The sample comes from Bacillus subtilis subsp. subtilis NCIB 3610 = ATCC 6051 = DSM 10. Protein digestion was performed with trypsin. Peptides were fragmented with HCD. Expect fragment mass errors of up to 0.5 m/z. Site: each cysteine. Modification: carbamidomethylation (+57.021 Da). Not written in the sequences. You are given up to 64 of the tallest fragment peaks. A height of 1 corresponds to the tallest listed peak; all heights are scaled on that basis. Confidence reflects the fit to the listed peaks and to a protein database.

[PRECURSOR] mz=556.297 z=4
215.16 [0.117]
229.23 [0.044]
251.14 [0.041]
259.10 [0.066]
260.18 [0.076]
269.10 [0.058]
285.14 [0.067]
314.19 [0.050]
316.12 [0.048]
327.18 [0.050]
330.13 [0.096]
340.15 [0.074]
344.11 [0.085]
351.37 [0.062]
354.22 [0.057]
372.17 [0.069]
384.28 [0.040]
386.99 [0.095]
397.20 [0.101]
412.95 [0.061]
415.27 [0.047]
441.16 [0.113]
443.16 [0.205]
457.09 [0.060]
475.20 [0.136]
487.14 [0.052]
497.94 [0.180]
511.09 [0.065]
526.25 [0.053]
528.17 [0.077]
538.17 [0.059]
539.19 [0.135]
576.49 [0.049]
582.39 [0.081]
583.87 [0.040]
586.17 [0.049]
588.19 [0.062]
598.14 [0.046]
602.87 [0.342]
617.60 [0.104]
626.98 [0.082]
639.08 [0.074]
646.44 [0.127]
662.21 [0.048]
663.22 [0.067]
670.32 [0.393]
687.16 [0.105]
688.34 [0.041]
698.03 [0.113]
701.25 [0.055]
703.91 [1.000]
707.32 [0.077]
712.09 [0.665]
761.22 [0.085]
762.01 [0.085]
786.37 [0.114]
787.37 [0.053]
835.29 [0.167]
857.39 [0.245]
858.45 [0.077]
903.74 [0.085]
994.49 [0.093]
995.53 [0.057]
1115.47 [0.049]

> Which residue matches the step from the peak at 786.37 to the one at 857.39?
The separation is 71.02, consistent with alanine (A) at residue mass 71.04.

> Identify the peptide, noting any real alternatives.
* ITAMHFVPSMLHAFLEHIK	99%

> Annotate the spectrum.
| m/z | ion |
|---|---|
| 215.16 | b2 |
| 260.18 | y2 |
| 397.20 | y3 |
| 475.20 | y12^3 |
| 497.94 | y8^2 |
| 526.25 | y4 |
| 602.87 | y15^3 |
| 646.44 | y16^3 |
| 663.22 | y11^2 |
| 670.32 | y17^3 |
| 701.25 | b6 |
| 703.91 | y18^3 |
| 712.09 | y12^2 |
| 761.22 | y13^2 |
| 786.37 | y6 |
| 787.37 | y6 M+1 |
| 835.29 | y14^2 |
| 857.39 | y7 |
| 858.45 | y7 M+1 |
| 903.74 | y15^2 |
| 994.49 | y8 |
| 1115.47 | b10 |

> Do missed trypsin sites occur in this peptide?
It has none.